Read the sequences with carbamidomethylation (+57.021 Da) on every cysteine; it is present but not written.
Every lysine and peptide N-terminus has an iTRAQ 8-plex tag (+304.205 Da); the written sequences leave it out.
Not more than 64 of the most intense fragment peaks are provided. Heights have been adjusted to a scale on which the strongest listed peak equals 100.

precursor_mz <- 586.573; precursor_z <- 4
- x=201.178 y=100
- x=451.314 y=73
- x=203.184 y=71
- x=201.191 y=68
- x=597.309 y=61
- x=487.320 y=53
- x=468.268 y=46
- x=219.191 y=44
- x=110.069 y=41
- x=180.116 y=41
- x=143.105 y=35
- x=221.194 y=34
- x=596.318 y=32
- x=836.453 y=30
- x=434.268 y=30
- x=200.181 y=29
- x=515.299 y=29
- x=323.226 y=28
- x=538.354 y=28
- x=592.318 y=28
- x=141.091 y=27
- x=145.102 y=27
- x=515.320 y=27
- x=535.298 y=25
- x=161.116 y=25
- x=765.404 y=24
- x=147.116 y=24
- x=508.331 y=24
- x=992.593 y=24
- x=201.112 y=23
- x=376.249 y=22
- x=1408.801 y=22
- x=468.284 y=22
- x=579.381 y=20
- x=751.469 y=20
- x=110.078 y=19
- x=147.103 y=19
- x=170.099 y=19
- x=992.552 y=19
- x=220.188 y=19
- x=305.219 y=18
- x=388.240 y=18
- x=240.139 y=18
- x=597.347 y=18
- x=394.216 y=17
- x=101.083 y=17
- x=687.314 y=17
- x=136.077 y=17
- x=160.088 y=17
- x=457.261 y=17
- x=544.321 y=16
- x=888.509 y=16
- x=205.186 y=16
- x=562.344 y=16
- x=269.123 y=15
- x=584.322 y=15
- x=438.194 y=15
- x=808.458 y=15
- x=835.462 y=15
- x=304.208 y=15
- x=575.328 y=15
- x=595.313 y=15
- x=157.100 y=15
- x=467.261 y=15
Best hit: YEPAAVSEHGDKK (98%)
Modified residues: only the fixed ones
Elemental formula: C83[13C]21H167N26[15N]3O31
Calculated monoisotopic mass: 2342.2998 Da
Explained intensity: 17%
Bonds covered: 6 of 12
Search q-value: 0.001
Protein's organism: Rattus norvegicus
Order not fixed by the main ion series: P3-A4, S7-K12
Peak assignments:
- x=201.178 y=100 ?
- x=451.314 y=73 y1
- x=203.184 y=71 ?
- x=201.191 y=68 ?
- x=597.309 y=61 b2
- x=487.320 y=53 ?
- x=468.268 y=46 ?
- x=219.191 y=44 ?
- x=110.069 y=41 immonium H
- x=180.116 y=41 ?
- x=143.105 y=35 ?
- x=221.194 y=34 ?
- x=596.318 y=32 ?
- x=836.453 y=30 b5
- x=434.268 y=30 ?
- x=200.181 y=29 ?
- x=515.299 y=29 ?
- x=323.226 y=28 ?
- x=538.354 y=28 ?
- x=592.318 y=28 ?
- x=141.091 y=27 ?
- x=145.102 y=27 ?
- x=515.320 y=27 ?
- x=535.298 y=25 ?
- x=161.116 y=25 ?
- x=765.404 y=24 b4
- x=147.116 y=24 ?
- x=508.331 y=24 ?
- x=992.593 y=24 ?
- x=201.112 y=23 ?
- x=376.249 y=22 ?
- x=1408.801 y=22 y7
- x=468.284 y=22 b1
- x=579.381 y=20 ?
- x=751.469 y=20 ?
- x=110.078 y=19 ?
- x=147.103 y=19 ?
- x=170.099 y=19 ?
- x=992.552 y=19 ?
- x=220.188 y=19 ?
- x=305.219 y=18 ?
- x=388.240 y=18 ?
- x=240.139 y=18 ?
- x=597.347 y=18 ?
- x=394.216 y=17 ?
- x=101.083 y=17 ?
- x=687.314 y=17 ?
- x=136.077 y=17 immonium Y
- x=160.088 y=17 ?
- x=457.261 y=17 ?
- x=544.321 y=16 ?
- x=888.509 y=16 ?
- x=205.186 y=16 ?
- x=562.344 y=16 ?
- x=269.123 y=15 ?
- x=584.322 y=15 ?
- x=438.194 y=15 ?
- x=808.458 y=15 ?
- x=835.462 y=15 ?
- x=304.208 y=15 ?
- x=575.328 y=15 ?
- x=595.313 y=15 ?
- x=157.100 y=15 ?
- x=467.261 y=15 ?

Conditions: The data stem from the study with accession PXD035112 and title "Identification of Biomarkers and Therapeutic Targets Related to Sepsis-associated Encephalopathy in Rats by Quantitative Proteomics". The sample derives from Rattus norvegicus. Sample details: strain: Sprague-Dawley; material: whole brain tissue; time: 24 h after surgery; mixed groups: cecal ligation and puncture sepsis and sham surgery. The proteins underwent trypsin digestion. Analysis was carried out on TripleTOF 5600.